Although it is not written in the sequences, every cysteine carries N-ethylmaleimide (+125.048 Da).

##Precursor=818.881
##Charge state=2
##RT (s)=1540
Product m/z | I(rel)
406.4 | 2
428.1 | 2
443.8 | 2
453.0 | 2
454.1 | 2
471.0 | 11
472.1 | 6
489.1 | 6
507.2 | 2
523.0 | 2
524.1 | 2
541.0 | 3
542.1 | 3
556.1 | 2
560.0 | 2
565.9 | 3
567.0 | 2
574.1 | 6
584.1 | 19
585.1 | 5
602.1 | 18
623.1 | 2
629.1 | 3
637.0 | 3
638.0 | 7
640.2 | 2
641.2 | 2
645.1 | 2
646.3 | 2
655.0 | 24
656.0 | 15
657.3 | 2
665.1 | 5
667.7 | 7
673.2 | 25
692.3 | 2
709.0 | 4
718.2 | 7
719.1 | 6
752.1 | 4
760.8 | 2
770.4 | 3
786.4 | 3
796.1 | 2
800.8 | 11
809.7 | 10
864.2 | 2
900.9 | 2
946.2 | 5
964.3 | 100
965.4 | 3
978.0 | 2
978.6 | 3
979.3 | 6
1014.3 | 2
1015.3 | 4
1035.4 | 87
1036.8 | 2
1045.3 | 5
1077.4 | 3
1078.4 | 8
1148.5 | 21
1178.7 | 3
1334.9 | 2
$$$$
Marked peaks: 471.0 = b4-H2O | 507.2 = y5 | 574.1 = a5 | 584.1 = b5-H2O | 602.1 = b5 | 645.1 = a6 | 665.1 = y7 | 667.7 = y13^2+ | 673.2 = b6 | 718.2 = y14^2+ | 809.7 = p-H2O^2+ | 964.3 = y10 | 965.4 = y10 13C | 1035.4 = y11 | 1148.5 = y12
Best match: SNTWIAPDSGTTSGSR
Estimated probability: 99%
Alternative assignments: nothing close
PTMs: none; Matched intensity: 62%; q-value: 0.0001; Observed mass: 1635.747 Da

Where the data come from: The digesting enzyme was trypsin. Spectra from Orbitrap Fusion Lumos, fragmentation method CID. Fragment tolerance: 0.5 m/z.